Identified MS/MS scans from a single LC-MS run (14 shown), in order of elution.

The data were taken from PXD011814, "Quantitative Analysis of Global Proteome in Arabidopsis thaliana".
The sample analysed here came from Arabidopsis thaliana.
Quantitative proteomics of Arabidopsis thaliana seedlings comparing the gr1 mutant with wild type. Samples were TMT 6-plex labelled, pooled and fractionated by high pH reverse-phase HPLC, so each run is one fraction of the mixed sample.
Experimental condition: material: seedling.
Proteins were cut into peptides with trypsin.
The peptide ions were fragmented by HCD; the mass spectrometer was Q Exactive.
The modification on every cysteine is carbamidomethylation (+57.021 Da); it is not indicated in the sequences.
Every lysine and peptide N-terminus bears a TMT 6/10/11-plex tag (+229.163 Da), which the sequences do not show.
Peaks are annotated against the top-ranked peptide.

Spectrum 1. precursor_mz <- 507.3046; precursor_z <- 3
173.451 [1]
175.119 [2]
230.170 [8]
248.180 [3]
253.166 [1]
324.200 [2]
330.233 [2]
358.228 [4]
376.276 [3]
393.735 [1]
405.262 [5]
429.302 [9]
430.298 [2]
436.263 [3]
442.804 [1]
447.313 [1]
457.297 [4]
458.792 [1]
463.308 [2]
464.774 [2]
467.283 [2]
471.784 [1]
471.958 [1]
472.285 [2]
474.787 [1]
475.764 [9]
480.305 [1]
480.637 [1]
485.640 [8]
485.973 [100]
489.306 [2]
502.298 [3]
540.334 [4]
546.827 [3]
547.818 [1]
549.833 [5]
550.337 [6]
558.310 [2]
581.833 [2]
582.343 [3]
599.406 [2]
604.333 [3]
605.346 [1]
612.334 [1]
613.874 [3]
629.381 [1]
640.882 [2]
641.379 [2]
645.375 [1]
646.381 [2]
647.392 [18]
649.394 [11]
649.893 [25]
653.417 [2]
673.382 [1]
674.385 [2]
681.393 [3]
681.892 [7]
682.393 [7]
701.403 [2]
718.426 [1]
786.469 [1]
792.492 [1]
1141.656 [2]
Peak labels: 230.170 [tag ion] | 324.200 [y(4)++] | 330.233 [a(1)] | 358.228 [b(1)] | 376.276 [y(1)] | 393.735 [y(5)-NH3++] | 429.302 [a(2)] | 457.297 [b(2)] | 458.792 [y(6)++] | 463.308 [y(2)] | 485.973 [precursor-CH4SO+++] | 540.334 [b(3)-CH4SO] | 550.337 [y(3)] | 604.333 [b(3)] | 629.381 [y(4)-H2O] | 647.392 [y(4)] | 653.417 [b(4)-CH4SO] | 786.469 [y(5)-NH3]
Top hit: QVM[Oxidation]IRPSSK - 0.99

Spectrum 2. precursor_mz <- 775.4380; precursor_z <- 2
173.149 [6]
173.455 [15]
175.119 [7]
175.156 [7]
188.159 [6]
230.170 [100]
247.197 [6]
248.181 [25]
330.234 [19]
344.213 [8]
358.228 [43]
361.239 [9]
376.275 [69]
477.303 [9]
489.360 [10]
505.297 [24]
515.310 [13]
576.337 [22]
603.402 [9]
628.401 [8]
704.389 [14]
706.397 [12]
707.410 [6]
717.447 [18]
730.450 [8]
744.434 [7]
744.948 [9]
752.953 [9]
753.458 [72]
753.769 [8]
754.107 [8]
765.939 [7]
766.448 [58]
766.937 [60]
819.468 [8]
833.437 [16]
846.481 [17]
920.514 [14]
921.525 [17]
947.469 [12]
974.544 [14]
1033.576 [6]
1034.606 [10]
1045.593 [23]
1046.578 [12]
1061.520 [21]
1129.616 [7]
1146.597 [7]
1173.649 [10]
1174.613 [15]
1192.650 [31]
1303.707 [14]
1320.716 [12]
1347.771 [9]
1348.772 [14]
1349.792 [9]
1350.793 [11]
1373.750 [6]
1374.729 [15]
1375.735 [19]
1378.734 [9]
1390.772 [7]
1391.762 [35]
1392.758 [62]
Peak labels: 230.170 [tag ion] | 330.234 [a(1)] | 358.228 [b(1)] | 376.275 [y(1)] | 477.303 [a(2)] | 489.360 [y(2)] | 505.297 [b(2)] | 576.337 [b(3)] | 603.402 [y(3)] | 704.389 [b(4)] | 717.447 [y(4)] | 766.937 [precursor-NH3++] | 833.437 [b(5)] | 846.481 [y(5)] | 947.469 [b(6)] | 974.544 [y(6)] | 1045.593 [y(7)] | 1061.520 [b(7)] | 1174.613 [b(8)] | 1192.650 [y(8)]
Top hit: QFAQENNLK - 0.99

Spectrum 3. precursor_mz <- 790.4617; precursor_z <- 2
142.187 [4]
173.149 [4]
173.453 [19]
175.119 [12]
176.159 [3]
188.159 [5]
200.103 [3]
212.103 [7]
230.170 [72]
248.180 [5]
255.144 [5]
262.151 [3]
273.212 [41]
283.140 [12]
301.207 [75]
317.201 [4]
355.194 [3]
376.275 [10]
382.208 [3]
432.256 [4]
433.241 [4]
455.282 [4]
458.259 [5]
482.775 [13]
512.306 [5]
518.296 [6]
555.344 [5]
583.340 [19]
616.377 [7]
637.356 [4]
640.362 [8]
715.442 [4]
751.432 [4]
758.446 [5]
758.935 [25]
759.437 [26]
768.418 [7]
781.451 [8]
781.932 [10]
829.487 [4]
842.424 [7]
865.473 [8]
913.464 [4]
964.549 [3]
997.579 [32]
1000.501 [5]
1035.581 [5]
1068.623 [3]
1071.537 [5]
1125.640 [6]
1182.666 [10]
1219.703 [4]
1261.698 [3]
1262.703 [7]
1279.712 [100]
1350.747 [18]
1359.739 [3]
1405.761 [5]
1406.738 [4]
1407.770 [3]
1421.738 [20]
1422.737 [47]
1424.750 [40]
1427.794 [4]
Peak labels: 175.119 [y(1)] | 212.103 [int. PGG] | 230.170 [tag ion] | 262.151 [y(2)] | 273.212 [a(1)] | 283.140 [int. PAN] | 301.207 [b(1)] | 382.208 [int. PANV] | 432.256 [y(4)] | 455.282 [b(3)] | 512.306 [b(4)] | 555.344 [a(5)] | 583.340 [b(5)] | 616.377 [y(6)] | 640.362 [y(14)++] | 715.442 [y(7)] | 751.432 [b(7)] | 781.451 [precursor-H2O++] | 829.487 [y(8)] | 865.473 [b(8)] | 964.549 [b(9)] | 997.579 [y(10)] | 1035.581 [b(10)] | 1068.623 [y(11)] | 1125.640 [y(12)] | 1182.666 [y(13)] | 1219.703 [b(12)] | 1261.698 [y(14)-H2O] | 1279.712 [y(14)]
Top hit: APGGAPANVAIAVSR - 0.99

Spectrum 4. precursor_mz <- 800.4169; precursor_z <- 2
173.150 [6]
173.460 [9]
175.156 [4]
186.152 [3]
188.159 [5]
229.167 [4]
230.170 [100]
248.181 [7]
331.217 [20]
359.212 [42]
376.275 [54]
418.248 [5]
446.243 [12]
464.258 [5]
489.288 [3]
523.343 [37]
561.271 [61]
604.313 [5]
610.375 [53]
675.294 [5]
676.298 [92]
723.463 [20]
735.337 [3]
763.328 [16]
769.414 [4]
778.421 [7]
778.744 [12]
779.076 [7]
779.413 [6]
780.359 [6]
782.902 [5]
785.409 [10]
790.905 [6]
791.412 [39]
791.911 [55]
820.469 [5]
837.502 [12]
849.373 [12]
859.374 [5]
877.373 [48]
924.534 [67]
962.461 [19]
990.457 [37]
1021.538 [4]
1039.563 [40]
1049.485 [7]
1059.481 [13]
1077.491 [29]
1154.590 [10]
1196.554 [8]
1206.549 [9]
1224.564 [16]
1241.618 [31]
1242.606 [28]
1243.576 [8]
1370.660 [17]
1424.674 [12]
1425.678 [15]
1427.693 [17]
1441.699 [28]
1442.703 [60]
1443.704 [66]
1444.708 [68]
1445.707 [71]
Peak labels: 230.170 [tag ion] | 331.217 [a(1)] | 359.212 [b(1)] | 376.275 [y(1)] | 418.248 [a(2)] | 446.243 [b(2)] | 523.343 [y(2)] | 561.271 [b(3)] | 610.375 [y(3)] | 676.298 [b(4)] | 723.463 [y(4)] | 735.337 [a(5)] | 763.328 [b(5)] | 791.412 [precursor-H2O++] | 791.911 [precursor-NH3++] | 820.469 [y(5)-NH3] | 837.502 [y(5)] | 849.373 [a(6)] | 877.373 [b(6)] | 924.534 [y(6)] | 962.461 [a(7)] | 990.457 [b(7)] | 1039.563 [y(7)] | 1059.481 [b(8)-H2O] | 1077.491 [b(8)] | 1154.590 [y(8)] | 1196.554 [a(9)] | 1206.549 [b(9)-H2O] | 1224.564 [b(9)] | 1241.618 [y(9)]
Top hit: ESDDSNLSFK - 0.99

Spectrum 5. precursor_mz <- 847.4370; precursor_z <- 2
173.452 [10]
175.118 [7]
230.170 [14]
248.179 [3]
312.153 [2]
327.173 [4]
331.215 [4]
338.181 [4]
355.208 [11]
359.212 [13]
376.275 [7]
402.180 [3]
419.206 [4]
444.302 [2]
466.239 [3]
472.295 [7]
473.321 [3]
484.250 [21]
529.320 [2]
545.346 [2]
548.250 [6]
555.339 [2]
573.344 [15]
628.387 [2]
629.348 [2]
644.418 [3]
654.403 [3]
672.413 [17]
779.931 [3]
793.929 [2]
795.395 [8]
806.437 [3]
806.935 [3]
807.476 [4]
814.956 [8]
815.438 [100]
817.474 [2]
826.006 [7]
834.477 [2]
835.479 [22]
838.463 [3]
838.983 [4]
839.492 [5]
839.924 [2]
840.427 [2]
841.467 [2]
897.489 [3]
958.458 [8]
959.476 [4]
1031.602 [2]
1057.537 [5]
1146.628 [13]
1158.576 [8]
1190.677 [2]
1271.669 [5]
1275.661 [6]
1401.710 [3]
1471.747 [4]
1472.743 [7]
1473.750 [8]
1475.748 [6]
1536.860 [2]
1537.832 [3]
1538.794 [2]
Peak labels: 175.118 [y(1)] | 230.170 [tag ion] | 312.153 [int. PVD] | 331.215 [a(1)] | 355.208 [y(3)-CH4SO] | 359.212 [b(1)] | 402.180 [y(3)-NH3] | 419.206 [y(3)] | 444.302 [a(2)] | 472.295 [b(2)] | 484.250 [y(4)-CH4SO] | 545.346 [a(3)] | 548.250 [y(4)] | 555.339 [b(3)-H2O] | 573.344 [b(3)] | 644.418 [a(4)] | 654.403 [b(4)-H2O] | 672.413 [b(4)] | 795.395 [y(7)-CH4SO] | 807.476 [a(5)] | 815.438 [precursor-CH4SO++] | 817.474 [b(5)-H2O] | 835.479 [b(5)] | 958.458 [y(8)-CH4SO] | 1031.602 [b(7)] | 1146.628 [b(8)] | 1158.576 [y(10)-CH4SO] | 1271.669 [y(11)-CH4SO] | 1275.661 [b(9)]
Top hit: ELTVYPVDEPM[Oxidation]R - 0.99

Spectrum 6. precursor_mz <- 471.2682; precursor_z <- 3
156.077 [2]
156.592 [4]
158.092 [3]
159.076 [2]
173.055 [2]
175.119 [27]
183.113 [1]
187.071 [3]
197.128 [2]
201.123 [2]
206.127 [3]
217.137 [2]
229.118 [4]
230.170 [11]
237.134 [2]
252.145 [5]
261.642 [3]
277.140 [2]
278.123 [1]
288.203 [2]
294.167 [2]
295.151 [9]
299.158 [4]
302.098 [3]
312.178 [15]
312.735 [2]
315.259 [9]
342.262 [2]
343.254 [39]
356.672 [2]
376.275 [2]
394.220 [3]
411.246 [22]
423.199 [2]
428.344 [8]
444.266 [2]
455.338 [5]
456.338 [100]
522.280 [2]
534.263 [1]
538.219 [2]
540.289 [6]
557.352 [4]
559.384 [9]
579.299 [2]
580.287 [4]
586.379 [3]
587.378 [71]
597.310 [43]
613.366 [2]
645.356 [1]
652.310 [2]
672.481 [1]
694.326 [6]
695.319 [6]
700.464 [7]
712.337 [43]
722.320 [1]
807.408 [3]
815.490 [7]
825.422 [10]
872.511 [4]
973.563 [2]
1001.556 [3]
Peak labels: 156.592 [y(2)++] | 158.092 [y(1)-NH3] | 159.076 [int. GE-CO] | 173.055 [int. DG] | 175.119 [y(1)] | 187.071 [int. GE] | 201.123 [int. LD-CO] | 206.127 [y(3)++] | 229.118 [int. LD] | 230.170 [tag ion] | 237.134 [int. VH] | 261.642 [y(4)-H2O++] | 294.167 [y(2)-H2O] | 295.151 [y(2)-NH3] | 299.158 [y(5)++] | 302.098 [int. DGE] | 312.178 [y(2)] | 315.259 [a(1)] | 343.254 [b(1)] | 356.672 [y(6)++] | 394.220 [y(3)-NH3] | 411.246 [y(3)] | 423.199 [int. GEVH] | 428.344 [a(2)] | 456.338 [b(2)] | 522.280 [y(4)-H2O] | 540.289 [y(4)] | 559.384 [a(3)] | 579.299 [y(5)-H2O] | 580.287 [y(5)-NH3] | 587.378 [b(3)] | 597.310 [y(5)] | 694.326 [y(6)-H2O] | 700.464 [b(4)] | 712.337 [y(6)] | 807.408 [y(7)-H2O] | 815.490 [b(5)] | 825.422 [y(7)] | 872.511 [b(6)] | 973.563 [a(7)] | 1001.556 [b(7)]
Top hit: LLMLDGEVHR - 0.99

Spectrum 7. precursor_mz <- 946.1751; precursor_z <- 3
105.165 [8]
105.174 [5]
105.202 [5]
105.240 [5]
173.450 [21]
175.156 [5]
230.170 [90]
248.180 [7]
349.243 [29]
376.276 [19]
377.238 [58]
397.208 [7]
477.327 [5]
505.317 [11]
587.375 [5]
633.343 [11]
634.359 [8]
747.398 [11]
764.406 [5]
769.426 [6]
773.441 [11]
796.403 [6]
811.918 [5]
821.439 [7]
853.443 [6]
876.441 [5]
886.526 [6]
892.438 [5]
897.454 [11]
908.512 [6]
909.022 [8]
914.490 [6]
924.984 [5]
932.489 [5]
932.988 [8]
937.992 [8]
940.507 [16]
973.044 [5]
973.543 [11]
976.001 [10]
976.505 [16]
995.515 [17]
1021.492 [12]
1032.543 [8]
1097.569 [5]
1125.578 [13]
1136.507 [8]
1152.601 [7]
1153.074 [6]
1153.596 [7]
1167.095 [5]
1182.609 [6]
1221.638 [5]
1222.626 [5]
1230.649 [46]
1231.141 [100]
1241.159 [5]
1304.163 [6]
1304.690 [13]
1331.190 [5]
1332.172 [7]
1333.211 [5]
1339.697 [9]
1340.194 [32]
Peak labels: 230.170 [tag ion] | 349.243 [a(1)] | 376.276 [y(1)] | 377.238 [b(1)] | 397.208 [int. PLGE] | 505.317 [y(2)] | 587.375 [b(3)] | 634.359 [y(3)] | 747.398 [y(8)++] | 773.441 [b(5)] | 811.918 [y(9)++] | 886.526 [b(6)] | 892.438 [y(5)] | 908.512 [b(12)++] | 909.022 [b(12)++ isotope] | 932.489 [y(11)++] | 932.988 [y(11)++ isotope] | 940.507 [precursor-NH3+++] | 973.044 [b(13)++] | 973.543 [b(7)] | 976.001 [y(12)++] | 976.505 [y(12)++ isotope] | 1021.492 [y(6)] | 1032.543 [y(13)++] | 1125.578 [y(15)++] | 1136.507 [y(7)] | 1221.638 [y(17)-H2O++] | 1222.626 [b(17)-NH3++] | 1230.649 [y(17)++] | 1231.141 [b(17)++]
Top hit: FPLGEISLQEKDEEEEEK - 0.99

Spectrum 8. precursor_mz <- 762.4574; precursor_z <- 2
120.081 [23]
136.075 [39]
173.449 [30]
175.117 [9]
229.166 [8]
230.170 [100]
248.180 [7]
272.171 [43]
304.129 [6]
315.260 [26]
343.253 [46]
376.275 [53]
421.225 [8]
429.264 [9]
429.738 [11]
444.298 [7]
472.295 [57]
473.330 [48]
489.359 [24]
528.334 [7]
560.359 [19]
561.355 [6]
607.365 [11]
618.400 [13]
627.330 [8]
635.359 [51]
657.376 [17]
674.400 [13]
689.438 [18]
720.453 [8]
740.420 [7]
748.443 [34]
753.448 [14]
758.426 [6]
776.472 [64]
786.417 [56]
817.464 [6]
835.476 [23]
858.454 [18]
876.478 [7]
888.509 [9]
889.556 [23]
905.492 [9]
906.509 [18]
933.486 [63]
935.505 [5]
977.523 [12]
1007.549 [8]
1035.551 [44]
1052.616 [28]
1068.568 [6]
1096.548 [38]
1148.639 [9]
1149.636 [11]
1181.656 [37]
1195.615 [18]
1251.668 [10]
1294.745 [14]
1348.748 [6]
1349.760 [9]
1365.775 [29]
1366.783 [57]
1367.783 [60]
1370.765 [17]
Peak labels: 136.075 [immonium Y] | 230.170 [tag ion] | 315.260 [a(1)] | 343.253 [b(1)] | 376.275 [y(1)] | 444.298 [a(2)] | 472.295 [b(2)] | 489.359 [y(2)] | 607.365 [a(3)] | 618.400 [y(3)] | 635.359 [b(3)] | 689.438 [y(4)] | 720.453 [a(4)] | 748.443 [b(4)] | 753.448 [precursor-H2O++] | 776.472 [y(5)] | 817.464 [b(5)-H2O] | 835.476 [b(5)] | 888.509 [b(6)-H2O] | 889.556 [y(6)] | 906.509 [b(6)] | 1035.551 [b(7)] | 1052.616 [y(7)] | 1148.639 [b(8)] | 1149.636 [b(8) isotope] | 1181.656 [y(8)]
Top hit: IEYISAELK - 0.99

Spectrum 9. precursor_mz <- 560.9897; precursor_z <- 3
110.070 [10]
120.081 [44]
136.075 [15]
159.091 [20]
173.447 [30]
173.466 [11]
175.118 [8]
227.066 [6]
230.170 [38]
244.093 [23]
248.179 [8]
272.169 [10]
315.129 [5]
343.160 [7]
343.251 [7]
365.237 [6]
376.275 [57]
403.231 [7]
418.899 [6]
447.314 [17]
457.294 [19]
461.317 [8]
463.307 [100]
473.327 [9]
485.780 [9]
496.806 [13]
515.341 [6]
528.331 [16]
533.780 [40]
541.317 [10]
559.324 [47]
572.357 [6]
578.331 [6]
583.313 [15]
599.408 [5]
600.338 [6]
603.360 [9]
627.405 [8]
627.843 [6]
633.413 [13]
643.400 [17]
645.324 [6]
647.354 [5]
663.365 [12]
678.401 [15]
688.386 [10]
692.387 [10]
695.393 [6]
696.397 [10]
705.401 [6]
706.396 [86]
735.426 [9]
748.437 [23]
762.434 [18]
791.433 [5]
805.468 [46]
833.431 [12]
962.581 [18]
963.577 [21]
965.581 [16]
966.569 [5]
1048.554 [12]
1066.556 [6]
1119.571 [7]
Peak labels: 120.081 [immonium F] | 230.170 [tag ion] | 244.093 [int. QD] | 315.129 [int. QDA] | 343.160 [int. VQD] | 376.275 [y(1)] | 463.307 [y(2)] | 541.317 [b(3)-H2O] | 559.324 [b(3)] | 633.413 [y(4)] | 678.401 [a(4)] | 688.386 [b(4)-H2O] | 706.396 [b(4)] | 748.437 [y(5)] | 805.468 [b(5)] | 1048.554 [b(7)] | 1119.571 [b(8)]
Top hit: VETFVQDAVSK - 0.99

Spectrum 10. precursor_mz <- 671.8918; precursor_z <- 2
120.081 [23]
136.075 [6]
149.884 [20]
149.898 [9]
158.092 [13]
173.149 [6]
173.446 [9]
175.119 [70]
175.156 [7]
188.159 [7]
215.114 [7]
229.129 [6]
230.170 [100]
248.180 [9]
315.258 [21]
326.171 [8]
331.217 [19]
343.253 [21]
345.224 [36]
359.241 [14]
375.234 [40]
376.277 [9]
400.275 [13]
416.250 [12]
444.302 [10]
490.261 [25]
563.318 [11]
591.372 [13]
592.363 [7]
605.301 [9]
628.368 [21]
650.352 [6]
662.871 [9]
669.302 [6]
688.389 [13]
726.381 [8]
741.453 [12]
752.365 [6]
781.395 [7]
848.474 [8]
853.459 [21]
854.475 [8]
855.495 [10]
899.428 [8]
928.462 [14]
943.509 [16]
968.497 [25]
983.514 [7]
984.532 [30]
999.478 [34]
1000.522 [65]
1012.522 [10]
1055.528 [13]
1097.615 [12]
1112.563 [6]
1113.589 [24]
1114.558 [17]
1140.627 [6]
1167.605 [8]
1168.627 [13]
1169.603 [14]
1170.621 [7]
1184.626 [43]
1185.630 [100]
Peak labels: 158.092 [y(1)-NH3] | 175.119 [y(1)] | 229.129 [y(2)-NH3] | 230.170 [tag ion] | 315.258 [a(1)] | 343.253 [b(1)] | 359.241 [y(3)] | 400.275 [b(2)] | 628.368 [b(4)] | 741.453 [b(5)] | 855.495 [b(6)] | 943.509 [y(8)] | 984.532 [b(7)] | 1000.522 [y(9)] | 1097.615 [b(8)]
Top hit: IGPMLNELAR - 0.99

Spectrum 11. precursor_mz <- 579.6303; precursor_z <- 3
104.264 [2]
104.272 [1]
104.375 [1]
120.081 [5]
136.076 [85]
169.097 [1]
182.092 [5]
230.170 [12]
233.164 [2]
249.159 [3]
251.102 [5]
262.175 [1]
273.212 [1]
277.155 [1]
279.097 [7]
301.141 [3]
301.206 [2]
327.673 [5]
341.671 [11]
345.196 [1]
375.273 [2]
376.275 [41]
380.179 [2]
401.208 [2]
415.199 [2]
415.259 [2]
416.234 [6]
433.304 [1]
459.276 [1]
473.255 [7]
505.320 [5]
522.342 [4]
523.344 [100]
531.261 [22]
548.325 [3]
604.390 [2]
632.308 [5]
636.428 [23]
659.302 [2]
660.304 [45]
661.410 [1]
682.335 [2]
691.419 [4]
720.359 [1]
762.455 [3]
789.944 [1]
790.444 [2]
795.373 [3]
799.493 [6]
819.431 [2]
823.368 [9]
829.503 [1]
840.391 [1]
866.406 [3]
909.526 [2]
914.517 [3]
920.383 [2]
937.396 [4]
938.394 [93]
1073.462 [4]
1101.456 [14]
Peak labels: 120.081 [immonium F] | 136.076 [immonium Y] | 230.170 [tag ion] | 249.159 [int. YL-CO] | 251.102 [int. YD-CO] | 262.175 [y(2)++] | 273.212 [a(1)] | 277.155 [int. YL] | 279.097 [int. YD] | 301.206 [b(1)] | 376.275 [y(1)] | 416.234 [b(2)] | 523.344 [y(2)] | 531.261 [b(3)] | 632.308 [a(4)] | 636.428 [y(3)] | 660.304 [b(4)] | 795.373 [a(5)] | 799.493 [y(4)] | 823.368 [b(5)] | 914.517 [y(5)] | 920.383 [b(6)-H2O] | 938.394 [b(6)] | 1073.462 [a(7)] | 1101.456 [b(7)]
Top hit: ADDEYDYLFK - 0.99

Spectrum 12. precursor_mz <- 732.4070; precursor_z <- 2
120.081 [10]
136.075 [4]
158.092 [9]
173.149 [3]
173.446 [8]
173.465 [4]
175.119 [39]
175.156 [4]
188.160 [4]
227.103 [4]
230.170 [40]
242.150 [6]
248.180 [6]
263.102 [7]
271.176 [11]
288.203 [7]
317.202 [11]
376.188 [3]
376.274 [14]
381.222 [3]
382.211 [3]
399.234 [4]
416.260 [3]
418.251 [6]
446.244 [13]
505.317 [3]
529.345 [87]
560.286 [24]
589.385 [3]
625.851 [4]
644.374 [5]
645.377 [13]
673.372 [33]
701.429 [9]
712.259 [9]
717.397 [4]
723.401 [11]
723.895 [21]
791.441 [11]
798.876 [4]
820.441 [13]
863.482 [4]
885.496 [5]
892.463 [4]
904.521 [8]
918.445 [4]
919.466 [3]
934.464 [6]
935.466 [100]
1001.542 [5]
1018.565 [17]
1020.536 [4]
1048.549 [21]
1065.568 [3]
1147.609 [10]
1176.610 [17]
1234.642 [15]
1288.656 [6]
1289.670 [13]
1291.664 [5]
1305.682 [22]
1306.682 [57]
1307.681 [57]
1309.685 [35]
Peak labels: 120.081 [immonium F] | 158.092 [y(1)-NH3] | 175.119 [y(1)] | 230.170 [tag ion] | 242.150 [int. LQ] | 263.102 [int. FD] | 271.176 [y(2)-NH3] | 288.203 [y(2)] | 317.202 [b(1)] | 376.188 [int. LFD] | 399.234 [y(3)-NH3] | 416.260 [y(3)] | 418.251 [a(2)] | 446.244 [b(2)] | 529.345 [y(4)] | 560.286 [b(3)] | 644.374 [y(5)] | 645.377 [a(4)] | 673.372 [b(4)] | 723.401 [precursor-H2O++] | 723.895 [precursor-NH3++] | 791.441 [y(6)] | 820.441 [b(5)] | 904.521 [y(7)] | 918.445 [b(6)-NH3] | 935.466 [b(6)] | 1001.542 [y(8)-NH3] | 1018.565 [y(8)] | 1048.549 [b(7)] | 1147.609 [y(9)] | 1176.610 [b(8)]
Top hit: SENLFDLQLR - 0.99

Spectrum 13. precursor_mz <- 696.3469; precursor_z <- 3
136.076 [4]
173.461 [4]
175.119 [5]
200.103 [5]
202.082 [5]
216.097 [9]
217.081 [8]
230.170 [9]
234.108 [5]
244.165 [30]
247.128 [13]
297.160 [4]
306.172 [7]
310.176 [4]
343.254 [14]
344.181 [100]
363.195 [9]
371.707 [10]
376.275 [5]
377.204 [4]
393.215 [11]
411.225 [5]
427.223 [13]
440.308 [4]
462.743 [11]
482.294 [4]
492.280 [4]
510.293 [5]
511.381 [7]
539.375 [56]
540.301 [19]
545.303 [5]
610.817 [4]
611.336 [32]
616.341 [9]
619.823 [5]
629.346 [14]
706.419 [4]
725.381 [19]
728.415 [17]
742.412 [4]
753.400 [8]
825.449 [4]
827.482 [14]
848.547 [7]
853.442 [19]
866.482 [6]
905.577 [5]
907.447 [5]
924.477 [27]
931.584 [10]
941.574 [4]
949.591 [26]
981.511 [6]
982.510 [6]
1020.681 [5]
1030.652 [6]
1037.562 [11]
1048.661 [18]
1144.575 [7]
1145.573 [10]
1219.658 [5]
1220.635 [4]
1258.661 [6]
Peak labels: 136.076 [immonium Y] | 216.097 [y(2)-H2O] | 217.081 [y(2)-NH3] | 230.170 [tag ion] | 234.108 [y(2)] | 540.301 [b(2)] | 611.336 [b(3)] | 725.381 [b(4)] | 825.449 [a(5)] | 853.442 [b(5)] | 907.447 [b(6)-NH3] | 924.477 [b(6)] | 1037.562 [b(7)] | 1220.635 [b(9)-H2O]
Top hit: YFANQALNSIDGSTAAQS - 0.90

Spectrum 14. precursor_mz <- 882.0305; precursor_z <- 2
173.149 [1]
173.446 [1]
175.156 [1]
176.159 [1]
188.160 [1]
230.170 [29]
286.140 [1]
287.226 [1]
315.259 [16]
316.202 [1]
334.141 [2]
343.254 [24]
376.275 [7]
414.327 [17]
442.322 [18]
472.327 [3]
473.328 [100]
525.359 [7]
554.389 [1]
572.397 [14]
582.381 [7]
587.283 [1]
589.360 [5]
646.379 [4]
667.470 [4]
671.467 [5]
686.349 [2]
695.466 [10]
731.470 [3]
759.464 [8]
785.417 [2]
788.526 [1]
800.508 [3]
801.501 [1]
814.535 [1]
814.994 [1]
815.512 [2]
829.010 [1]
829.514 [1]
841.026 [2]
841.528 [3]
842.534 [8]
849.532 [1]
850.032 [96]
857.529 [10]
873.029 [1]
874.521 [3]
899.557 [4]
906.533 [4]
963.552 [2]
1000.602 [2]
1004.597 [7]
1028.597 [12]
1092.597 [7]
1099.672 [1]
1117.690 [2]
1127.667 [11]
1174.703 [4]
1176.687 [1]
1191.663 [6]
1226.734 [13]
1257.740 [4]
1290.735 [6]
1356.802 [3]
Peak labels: 230.170 [tag ion] | 286.140 [int. GEV] | 315.259 [a(1)] | 334.141 [int. FGE] | 343.254 [b(1)] | 376.275 [y(1)] | 414.327 [a(2)] | 442.322 [b(2)] | 473.328 [y(2)] | 525.359 [b(3)-CH4SO] | 554.389 [y(3)-H2O] | 572.397 [y(3)] | 582.381 [b(4)-CH4SO] | 589.360 [b(3)] | 646.379 [b(4)] | 671.467 [y(4)] | 695.466 [b(5)-CH4SO] | 731.470 [a(5)] | 759.464 [b(5)] | 800.508 [y(5)] | 842.534 [b(6)-CH4SO] | 850.032 [precursor-CH4SO++] | 857.529 [y(6)] | 873.029 [precursor-H2O++] | 899.557 [b(7)-CH4SO] | 906.533 [b(6)] | 963.552 [b(7)] | 1004.597 [y(7)] | 1028.597 [b(8)-CH4SO] | 1092.597 [b(8)] | 1099.672 [y(8)-H2O] | 1117.690 [y(8)] | 1127.667 [b(9)-CH4SO] | 1174.703 [y(9)] | 1191.663 [b(9)] | 1226.734 [b(10)-CH4SO] | 1257.740 [y(10)-CH4SO] | 1290.735 [b(10)] | 1356.802 [y(11)-CH4SO]
Top hit: IVM[Oxidation]GLFGEVVPK - 0.99